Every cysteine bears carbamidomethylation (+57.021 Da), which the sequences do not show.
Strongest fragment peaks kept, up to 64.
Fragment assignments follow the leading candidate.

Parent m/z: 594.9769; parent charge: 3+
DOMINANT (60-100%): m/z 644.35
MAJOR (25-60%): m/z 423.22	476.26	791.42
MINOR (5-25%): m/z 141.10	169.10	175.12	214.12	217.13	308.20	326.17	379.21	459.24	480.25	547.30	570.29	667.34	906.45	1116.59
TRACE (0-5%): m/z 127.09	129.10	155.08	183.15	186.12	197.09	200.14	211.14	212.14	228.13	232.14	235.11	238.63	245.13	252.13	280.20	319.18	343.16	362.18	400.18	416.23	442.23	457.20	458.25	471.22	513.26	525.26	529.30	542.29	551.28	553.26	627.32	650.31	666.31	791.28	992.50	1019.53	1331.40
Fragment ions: 175.12 y1 | 232.14 y2 | 379.21 y3 | 476.26 y4 | 238.63 y4^2 | 547.30 y5 | 644.35 y6 | 791.42 y7 | 906.45 y8 | 1019.53 y9 | 1116.59 y10 | 214.12 b2 | 442.23 b4 | 513.26 b5 | 570.29 b6 | 667.34 b7 | 992.50 b10 | 362.18 y3-NH3 | 458.25 y4-H2O | 459.24 y4-NH3 | 627.32 y6-NH3 | 197.09 b2-NH3 | 553.26 b6-NH3 | 650.31 b7-NH3 | 186.12 a2 | 542.29 a6 | 127.09 internal GP-CO | 141.10 internal PA-CO | 155.08 internal GP | 169.10 internal PA | 183.15 internal PL-CO | 200.14 internal NI-CO | 211.14 internal PL | 217.13 internal FP-CO | 228.13 internal NI | 245.13 internal FP | 252.13 internal GPP | 308.20 internal PPL | 326.17 internal PLD | 343.16 internal NID | 423.22 internal PPLD
ID: VNIDAGPPLDFPAPFGR
Probability: 99%
Alternatives: n/a
Modifications: none; Calculated mass: 1781.9101 Da; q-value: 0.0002; Order not shown by the fragments: V1-N2, I3-D4

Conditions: The sample derives from Verticillium dahliae JR2. Sample details: strain: JR2; material: mycelium; medium: potato dextrose medium; time: 72 h growth; extract: GFP-Trap affinity pull-down. Enzyme used for proteolysis: trypsin. Acquired on Q Exactive HF. Processing: isotope clusters collapsed and converted to charge 1; other peaks left as measured.